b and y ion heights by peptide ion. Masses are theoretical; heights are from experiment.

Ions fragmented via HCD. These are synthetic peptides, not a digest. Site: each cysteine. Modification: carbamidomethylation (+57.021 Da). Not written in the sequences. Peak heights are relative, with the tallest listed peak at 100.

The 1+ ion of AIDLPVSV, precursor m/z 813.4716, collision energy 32
185.128 12 b2
205.118 12 y2
300.155 100 b3
304.187 5 y3
401.239 89 y4
413.239 11 b4
510.292 10 b5
514.324 7 y5
609.361 4 b6
696.393 2 b7

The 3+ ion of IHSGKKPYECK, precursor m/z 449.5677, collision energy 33
147.113 18 y1
251.150 70 b2
307.143 54 y2
326.200 3 b6++
338.182 8 b3
348.655 62 y5++
412.702 7 y6++
436.186 17 y3
476.750 3 y7++
505.260 9 y8++
520.780 2 b9++
523.299 4 b5
548.776 79 y9++
599.249 28 y4
600.795 2 b10++
617.306 21 y10++
651.394 2 b6
696.302 100 y5
824.397 14 y6
1009.514 4 y8
1096.546 3 y9

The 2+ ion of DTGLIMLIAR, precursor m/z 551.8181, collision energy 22
175.119 4 y1
217.082 21 b2
246.156 14 y2
274.103 30 b3
358.728 4 y6++
359.240 16 y3
387.187 54 b4
443.781 3 y8++
472.324 20 y4
494.305 1 y9++
500.271 30 b5
603.365 89 y5
631.312 9 b6
716.449 100 y6
744.396 8 b7
829.533 9 y7
857.480 4 b8
886.554 39 y8
928.517 1 b9

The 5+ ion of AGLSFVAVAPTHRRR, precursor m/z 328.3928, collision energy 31
129.066 4 b2
175.119 48 y1
242.150 11 b3
274.832 21 y6+++
298.511 9 y7+++
312.694 3 y4++
329.182 16 b4
331.220 1 y2
331.534 1 y8+++
355.213 3 y9+++
363.218 6 y5++
411.744 64 y6++
447.262 100 y7++
476.250 5 b5
496.797 28 y8++
532.315 13 y9++
581.849 2 y10++
745.424 1 b8

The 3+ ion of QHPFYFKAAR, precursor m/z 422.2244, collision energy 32
175.119 40 y1
223.148 6 y4++
246.156 14 y2
266.125 8 b2
296.682 9 y5++
317.193 100 y3
378.214 14 y6++
445.288 85 y4
451.748 25 y7++
500.274 60 y8++
510.259 3 b8++
592.357 72 y5
673.309 2 b5
755.420 89 y6
902.488 41 y7
999.541 2 y8